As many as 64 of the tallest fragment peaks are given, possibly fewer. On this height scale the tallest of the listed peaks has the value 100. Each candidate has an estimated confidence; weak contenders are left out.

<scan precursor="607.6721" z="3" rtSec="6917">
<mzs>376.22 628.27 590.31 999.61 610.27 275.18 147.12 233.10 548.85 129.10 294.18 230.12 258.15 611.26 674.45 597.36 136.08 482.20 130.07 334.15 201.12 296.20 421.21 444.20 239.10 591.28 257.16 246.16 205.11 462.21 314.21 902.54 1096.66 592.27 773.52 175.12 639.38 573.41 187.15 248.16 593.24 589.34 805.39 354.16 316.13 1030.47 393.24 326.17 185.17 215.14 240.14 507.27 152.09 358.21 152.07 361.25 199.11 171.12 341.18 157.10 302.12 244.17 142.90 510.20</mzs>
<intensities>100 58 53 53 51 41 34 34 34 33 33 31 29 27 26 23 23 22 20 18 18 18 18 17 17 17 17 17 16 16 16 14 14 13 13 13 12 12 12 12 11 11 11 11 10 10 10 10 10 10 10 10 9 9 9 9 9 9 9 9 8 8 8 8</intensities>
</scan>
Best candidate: QPDWTPPPEVTLVLTK
Confidence: 99%
Modifications: none
Chemical formula: C85H133N19O25
Calculated monoisotopic mass: 1819.9720 Da
Matched intensity: 38%
Protein: Protein disulfide-isomerase A4 (PDIA4, P13667)
Taxon: Homo sapiens
Neutral mass: 1819.994 Da
Peptide ends: one end was not made by the enzyme
Order taken from the database: Q1-T5, L12-V13
Peak labels: 129.10: y1-H2O, 147.12: y1, 248.16: y2, 296.20: internal VTL-H2O, 314.21: internal VTL, 326.17: internal PEV, 361.25: y3, 421.21: internal PPPE, 510.20: b4-NH3, 548.85: y10++, 573.41: y5, 597.36: y11++, 610.27: b5-H2O, 628.27: b5, 639.38: y12-NH3++, 674.45: y6, 773.52: y7, 902.54: y8, 999.61: y9, 1030.47: b9-H2O, 1096.66: y10

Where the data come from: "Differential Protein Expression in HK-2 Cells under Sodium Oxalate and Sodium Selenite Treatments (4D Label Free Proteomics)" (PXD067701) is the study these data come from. Sample organism: Homo sapiens. Conditions of this sample: strain: HK-2; material: cells. Proteolysis was carried out with trypsin. Tandem mass spectra were obtained on Q Exactive by means of HCD fragmentation.